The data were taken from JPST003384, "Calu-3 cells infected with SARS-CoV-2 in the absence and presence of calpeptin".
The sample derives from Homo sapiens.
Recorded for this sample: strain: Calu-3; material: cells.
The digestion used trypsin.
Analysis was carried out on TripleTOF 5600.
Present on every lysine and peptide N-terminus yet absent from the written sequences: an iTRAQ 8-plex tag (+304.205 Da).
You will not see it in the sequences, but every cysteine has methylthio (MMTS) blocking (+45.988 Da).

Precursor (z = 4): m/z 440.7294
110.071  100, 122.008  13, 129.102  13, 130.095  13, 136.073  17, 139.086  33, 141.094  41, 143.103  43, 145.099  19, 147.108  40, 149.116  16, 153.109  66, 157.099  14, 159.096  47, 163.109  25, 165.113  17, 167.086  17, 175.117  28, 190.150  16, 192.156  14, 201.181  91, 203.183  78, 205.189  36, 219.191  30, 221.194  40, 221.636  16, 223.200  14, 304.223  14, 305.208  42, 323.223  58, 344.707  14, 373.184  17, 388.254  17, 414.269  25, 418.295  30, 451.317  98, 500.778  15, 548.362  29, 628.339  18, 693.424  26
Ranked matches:
* HFVLDECDK (90%)
Mods: only the fixed ones; Error: -0.5 ppm; Share of listed intensity explained: 19%; Cleavages seen: 3 of 8; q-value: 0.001; Taxon: Homo sapiens; Order not shown by the fragments: F2-V3, L4-D8
Fragment matches: 110.071 (imm H), 221.636 (b1^2+), 344.707 (b3^2+), 414.269 (a1), 451.317 (y1)